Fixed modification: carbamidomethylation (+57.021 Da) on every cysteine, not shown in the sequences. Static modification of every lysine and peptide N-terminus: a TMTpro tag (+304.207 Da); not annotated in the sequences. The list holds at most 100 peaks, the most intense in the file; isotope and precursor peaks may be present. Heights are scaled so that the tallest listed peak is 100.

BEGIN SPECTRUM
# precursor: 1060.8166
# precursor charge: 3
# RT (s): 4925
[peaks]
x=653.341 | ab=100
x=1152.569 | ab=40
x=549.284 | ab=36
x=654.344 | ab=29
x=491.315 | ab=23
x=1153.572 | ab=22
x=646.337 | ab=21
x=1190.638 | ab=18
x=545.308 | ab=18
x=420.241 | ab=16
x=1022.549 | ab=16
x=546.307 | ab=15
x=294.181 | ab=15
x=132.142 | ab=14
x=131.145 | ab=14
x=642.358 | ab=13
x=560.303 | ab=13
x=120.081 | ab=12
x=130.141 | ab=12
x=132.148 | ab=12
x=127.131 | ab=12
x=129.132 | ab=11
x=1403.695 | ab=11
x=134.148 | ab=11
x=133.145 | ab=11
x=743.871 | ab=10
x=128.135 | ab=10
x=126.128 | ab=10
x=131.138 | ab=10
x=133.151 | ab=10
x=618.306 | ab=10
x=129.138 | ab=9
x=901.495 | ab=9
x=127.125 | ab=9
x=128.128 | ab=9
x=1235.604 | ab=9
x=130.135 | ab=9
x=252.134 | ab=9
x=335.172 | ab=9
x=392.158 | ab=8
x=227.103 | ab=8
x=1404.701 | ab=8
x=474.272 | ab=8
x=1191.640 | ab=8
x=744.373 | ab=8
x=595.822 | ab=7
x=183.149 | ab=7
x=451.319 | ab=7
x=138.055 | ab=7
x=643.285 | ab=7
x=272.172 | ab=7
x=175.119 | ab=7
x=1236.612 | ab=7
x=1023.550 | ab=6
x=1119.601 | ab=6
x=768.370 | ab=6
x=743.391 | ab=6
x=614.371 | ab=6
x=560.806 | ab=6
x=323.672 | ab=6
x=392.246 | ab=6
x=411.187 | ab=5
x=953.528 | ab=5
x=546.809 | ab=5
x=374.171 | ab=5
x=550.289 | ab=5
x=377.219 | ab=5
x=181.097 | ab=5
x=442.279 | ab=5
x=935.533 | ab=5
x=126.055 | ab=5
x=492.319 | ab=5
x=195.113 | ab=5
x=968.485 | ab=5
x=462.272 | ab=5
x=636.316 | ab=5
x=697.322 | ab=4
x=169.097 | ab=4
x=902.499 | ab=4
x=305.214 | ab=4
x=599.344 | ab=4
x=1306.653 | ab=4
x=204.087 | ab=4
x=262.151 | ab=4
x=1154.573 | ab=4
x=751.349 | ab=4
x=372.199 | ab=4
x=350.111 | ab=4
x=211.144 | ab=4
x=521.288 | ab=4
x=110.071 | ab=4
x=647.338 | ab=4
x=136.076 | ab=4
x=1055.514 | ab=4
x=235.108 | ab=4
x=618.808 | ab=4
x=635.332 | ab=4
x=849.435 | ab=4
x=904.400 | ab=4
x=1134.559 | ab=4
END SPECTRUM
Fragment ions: 120.081 is immonium F, 126.128 is reporter ion, 127.125 is reporter ion, 127.131 is reporter ion, 128.128 is reporter ion, 128.135 is reporter ion, 129.132 is reporter ion, 129.138 is reporter ion, 130.135 is reporter ion, 130.141 is reporter ion, 131.138 is reporter ion, 131.145 is reporter ion, 132.142 is reporter ion, 132.148 is reporter ion, 133.145 is reporter ion, 133.151 is reporter ion, 134.148 is reporter ion, 169.097 is internal PA, 175.119 is y1, 183.149 is internal PL-CO, 195.113 is internal PP, 211.144 is internal PL, 227.103 is internal EP, 235.108 is internal FS, 262.151 is y2, 305.214 is cleaved tag, 350.111 is internal T(+79.97)PA, 392.158 is internal PLT(+79.97), 392.246 is a1, 420.241 is b1, 521.288 is a2, 549.284 is b2, 550.289 is b2 13C, 618.306 is y11-H3PO4++, 618.808 is y11-H3PO4++ 13C, 635.332 is y5-H2O, 636.316 is y5-NH3, 643.285 is internal PPLS(+79.97)PA, 646.337 is b3, 647.338 is b3 13C, 653.341 is y5, 654.344 is y5 13C, 743.391 is b4, 768.370 is y6, 953.528 is b6, 968.485 is y8, 1022.549 is b7-H3PO4, 1023.550 is b7-H3PO4 13C, 1055.514 is y9, 1119.601 is b8-H3PO4, 1134.559 is y10-H2O, 1152.569 is y10, 1153.572 is y10 13C, 1154.573 is y10 13C2, 1190.638 is b9-H3PO4, 1191.640 is b9-H3PO4 13C, 1235.604 is y11-H3PO4, 1236.612 is y11-H3PO4 13C, 1306.653 is y12-H3PO4, 1403.695 is y13-H3PO4, 1404.701 is y13-H3PO4 13C
Assignment: DEPPPLS(+79.97)PAPLT(+79.97)PAT(+79.97)PSSLDPFFSR - 98%
Formula: C129[13C]7H210N29[15N]2O50P3; Precursor mass error: +1.5 ppm; Bond coverage: 12 of 24; Protein match: E3 ubiquitin-protein ligase HUWE1 (HUWE1, Q7Z6Z7); Residues: 3913-3937; Organism: Homo sapiens; Order not shown by the fragments: P5-L6, S7-T15, S18-L19, P21-F23

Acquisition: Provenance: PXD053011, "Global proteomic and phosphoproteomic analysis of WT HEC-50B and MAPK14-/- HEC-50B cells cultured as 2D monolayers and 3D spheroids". The sample is from Homo sapiens. Recorded for this sample: strain: HEC-50B; material: cells; time: 12 days culture; extract: phosphopeptides (Fe-NTA enrichment); mixed conditions: wild type and MAPK14 knockout, 2D monolayer and 3D spheroid; fraction: 4. Protein cleavage by trypsin. Acquisition details: instrument Orbitrap Exploris 480, fragmentation HCD.